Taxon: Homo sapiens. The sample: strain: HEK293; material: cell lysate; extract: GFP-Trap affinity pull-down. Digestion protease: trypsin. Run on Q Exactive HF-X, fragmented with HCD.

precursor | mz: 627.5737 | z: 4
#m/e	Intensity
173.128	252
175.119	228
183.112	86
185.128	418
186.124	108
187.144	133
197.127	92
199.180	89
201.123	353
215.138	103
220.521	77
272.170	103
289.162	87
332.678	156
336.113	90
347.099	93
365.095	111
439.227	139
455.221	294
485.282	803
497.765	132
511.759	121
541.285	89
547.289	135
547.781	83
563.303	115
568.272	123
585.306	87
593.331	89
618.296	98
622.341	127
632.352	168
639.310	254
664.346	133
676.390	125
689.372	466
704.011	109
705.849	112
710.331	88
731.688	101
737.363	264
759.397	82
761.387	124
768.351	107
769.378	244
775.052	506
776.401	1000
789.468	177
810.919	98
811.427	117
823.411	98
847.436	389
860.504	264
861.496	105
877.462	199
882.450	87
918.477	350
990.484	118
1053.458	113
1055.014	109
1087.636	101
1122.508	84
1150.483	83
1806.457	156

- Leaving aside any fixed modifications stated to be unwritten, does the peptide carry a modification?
  Modifications to report: none.

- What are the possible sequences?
  AILTESENKLRDLQQEAETYR (0.99)

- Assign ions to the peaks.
  y_1+ 175.119, b_2+ 185.128, y_3+ 439.227, y_4+ 568.272, y_5+ 639.310, y_18+++ 737.363, y_12++ 761.387, y_6+ 768.351, y_19+++ 775.052, y_14++ 882.450, y_16++ 990.484, y_17++ 1055.014
Apparently also in the isolation window: KNGGLGHMNIALLSDLTK, charge 3, m/z 628.01; its peaks: y_5+ 563.303, y_6+ 676.390, y_7+ 789.468, y_8+ 860.504, y_10+ 1087.636